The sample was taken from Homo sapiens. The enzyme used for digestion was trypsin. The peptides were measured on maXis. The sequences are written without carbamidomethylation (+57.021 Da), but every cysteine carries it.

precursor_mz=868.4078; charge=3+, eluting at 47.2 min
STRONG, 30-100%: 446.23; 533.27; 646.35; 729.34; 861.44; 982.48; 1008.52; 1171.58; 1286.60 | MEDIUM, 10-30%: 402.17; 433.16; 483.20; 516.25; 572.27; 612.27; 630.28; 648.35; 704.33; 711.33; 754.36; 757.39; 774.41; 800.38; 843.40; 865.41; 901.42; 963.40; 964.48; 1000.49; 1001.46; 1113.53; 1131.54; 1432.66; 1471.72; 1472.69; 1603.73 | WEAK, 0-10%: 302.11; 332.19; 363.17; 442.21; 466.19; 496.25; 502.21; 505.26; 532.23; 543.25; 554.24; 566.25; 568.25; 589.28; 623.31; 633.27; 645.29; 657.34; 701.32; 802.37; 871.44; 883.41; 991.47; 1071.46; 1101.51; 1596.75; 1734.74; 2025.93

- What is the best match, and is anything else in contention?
  EVSADQVATVMWDYFSQLSNNAK
Chance of being right: 99%

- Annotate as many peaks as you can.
  332.19 y(3) | 446.23 y(4) | 533.27 y(5) | 646.35 y(6) | 774.41 y(7) | 861.44 y(8) | 1008.52 y(9) | 1171.58 y(10) | 1286.60 y(11) | 1472.69 y(12) | 1603.73 y(13) | 802.37 y(13)^2 | 502.21 b(5) | 630.28 b(6) | 729.34 b(7) | 800.38 b(8) | 901.42 b(9) | 1000.49 b(10) | 1131.54 b(11) | 1432.66 b(13) | 757.39 y(7)-17 | 991.47 y(9)-17 | 496.25 y(9)-17^2 | 612.27 b(6)-18 | 711.33 b(7)-18 | 883.41 b(9)-18 | 982.48 b(10)-18 | 1113.53 b(11)-18 | 363.17 int FSQ | 402.17 int SADQ | 433.16 int MWD | 532.23 int VMWD

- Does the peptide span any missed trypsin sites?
  Zero missed sites.

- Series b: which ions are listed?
  b5, b6, b7, b8, b9, b10, b11 and b13.

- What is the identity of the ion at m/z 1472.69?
  The m/z 1472.69 peak is y(12), meaning the last 12 residues (WDYFSQLSNNAK), charge 1+.

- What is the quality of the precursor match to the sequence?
  Theoretical m/z = 868.4076, thus error = +0.2 ppm.